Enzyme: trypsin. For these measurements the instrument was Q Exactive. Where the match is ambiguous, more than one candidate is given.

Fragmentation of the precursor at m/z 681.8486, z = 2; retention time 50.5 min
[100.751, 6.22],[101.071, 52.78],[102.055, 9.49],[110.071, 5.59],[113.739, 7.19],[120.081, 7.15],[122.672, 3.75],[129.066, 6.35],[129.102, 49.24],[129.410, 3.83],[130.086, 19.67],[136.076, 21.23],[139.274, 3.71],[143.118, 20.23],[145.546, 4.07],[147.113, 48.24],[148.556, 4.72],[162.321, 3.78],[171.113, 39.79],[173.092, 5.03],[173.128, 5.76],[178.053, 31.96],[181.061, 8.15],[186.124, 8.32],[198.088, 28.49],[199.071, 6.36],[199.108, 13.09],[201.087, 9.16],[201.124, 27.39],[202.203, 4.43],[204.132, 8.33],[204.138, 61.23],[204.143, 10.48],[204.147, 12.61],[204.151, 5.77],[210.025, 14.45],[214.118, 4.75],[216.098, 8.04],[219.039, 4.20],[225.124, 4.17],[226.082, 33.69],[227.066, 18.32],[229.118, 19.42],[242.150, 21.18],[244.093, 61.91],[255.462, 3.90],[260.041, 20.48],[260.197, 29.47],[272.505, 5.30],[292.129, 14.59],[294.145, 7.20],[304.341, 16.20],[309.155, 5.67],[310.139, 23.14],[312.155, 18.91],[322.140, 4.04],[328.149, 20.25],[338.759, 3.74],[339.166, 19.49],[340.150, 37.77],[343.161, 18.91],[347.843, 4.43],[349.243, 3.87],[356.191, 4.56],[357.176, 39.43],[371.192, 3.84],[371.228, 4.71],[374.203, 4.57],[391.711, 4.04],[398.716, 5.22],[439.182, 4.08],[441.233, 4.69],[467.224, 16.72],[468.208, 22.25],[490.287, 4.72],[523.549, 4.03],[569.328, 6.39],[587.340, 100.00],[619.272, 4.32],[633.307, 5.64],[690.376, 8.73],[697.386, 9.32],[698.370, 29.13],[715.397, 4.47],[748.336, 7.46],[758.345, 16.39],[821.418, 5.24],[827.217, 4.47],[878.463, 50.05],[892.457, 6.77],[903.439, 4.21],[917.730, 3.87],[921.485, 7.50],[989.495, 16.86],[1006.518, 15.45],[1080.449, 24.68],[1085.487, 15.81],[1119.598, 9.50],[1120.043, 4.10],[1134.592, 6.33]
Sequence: QDLQYQPTELK
Confidence: confident, 99%
Alternatives: nothing close
Modified residues: none
Chemical formula: C60H95N15O21
Calculated monoisotopic mass: 1361.6827 Da
Error: -0.0 ppm
Share of listed intensity explained: 64%
Measured neutral mass: 1361.683 Da
Order taken from the database: Q1-D2, T8-E9
Fragment ions: a1 = 101.071, imm(E) = 102.055, y1-H2O = 129.102, y1-NH3 = 130.086, imm(Y) = 136.076, y1 = 147.113, int(PT-CO) = 171.113, int(PT) = 199.108, int(DL-CO) = 201.124, a2 = 216.098, b2-H2O = 226.082, b2-NH3 = 227.066, int(DL) = 229.118, int(LQ) = 242.150, b2 = 244.093, y2 = 260.197, int(QY) = 292.129, int(PTE-H2O) = 310.139, int(PTE) = 328.149, b3-H2O = 339.166, b3-NH3 = 340.150, b3 = 357.176, y3-H2O = 371.228, int(PTEL) = 441.233, b4-H2O = 467.224, b4-NH3 = 468.208, y4 = 490.287, y5-H2O = 569.328, y5 = 587.340, y6-H2O = 697.386, y6-NH3 = 698.370, y6 = 715.397, b6-H2O = 758.345, y7 = 878.463, y8-NH3 = 989.495, y8 = 1006.518, b9-H2O = 1085.487, y9 = 1119.598